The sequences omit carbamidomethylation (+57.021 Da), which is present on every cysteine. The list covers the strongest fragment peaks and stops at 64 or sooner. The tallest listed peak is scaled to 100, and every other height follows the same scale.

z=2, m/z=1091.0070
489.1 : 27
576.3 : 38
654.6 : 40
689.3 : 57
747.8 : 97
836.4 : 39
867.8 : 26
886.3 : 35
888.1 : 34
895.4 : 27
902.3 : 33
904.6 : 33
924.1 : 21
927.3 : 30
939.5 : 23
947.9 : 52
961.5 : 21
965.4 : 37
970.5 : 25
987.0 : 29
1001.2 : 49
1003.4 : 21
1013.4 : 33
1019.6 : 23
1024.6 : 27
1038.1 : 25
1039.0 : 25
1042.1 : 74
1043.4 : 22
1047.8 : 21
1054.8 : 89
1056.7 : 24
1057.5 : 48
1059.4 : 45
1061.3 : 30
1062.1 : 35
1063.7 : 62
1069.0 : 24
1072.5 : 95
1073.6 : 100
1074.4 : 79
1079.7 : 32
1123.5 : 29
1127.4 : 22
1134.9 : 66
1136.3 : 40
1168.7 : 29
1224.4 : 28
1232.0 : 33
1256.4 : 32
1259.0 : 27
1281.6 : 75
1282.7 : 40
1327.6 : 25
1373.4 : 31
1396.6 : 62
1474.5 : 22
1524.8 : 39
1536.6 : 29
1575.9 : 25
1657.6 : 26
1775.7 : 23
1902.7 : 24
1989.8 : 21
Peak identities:
y4 489.1
y5 576.3
y6 689.3
y7 836.4
y8 965.4
y9 1079.7
y11 1281.6
y12 1396.6
y13 1524.8
y16++ 927.3
b12-H2O 1327.6
b13-H2O 1474.5
b17-NH3 1902.7
b18-NH3 1989.8
y11 13C 1282.7
Assignment: LDVSNQQDSDNEFLSQVSR
Estimated probability: 0.99
Modified residues: none
Theoretical neutral mass: 2179.9982 Da
Matched intensity: 23%
Bonds covered: 10 of 18
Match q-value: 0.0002
Order not shown by the fragments: L1-V3, S4-Q6, S9-D10, Q16-R19

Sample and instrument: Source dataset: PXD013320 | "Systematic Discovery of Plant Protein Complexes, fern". The sample originates from Ceratopteris richardii. Sample conditions: run type: fraction series; material: frond extract; extract: native extract, size exclusion chromatography. Proteins were digested with trypsin. Spectra from Orbitrap Fusion. Fragment tolerance: 0.5 m/z.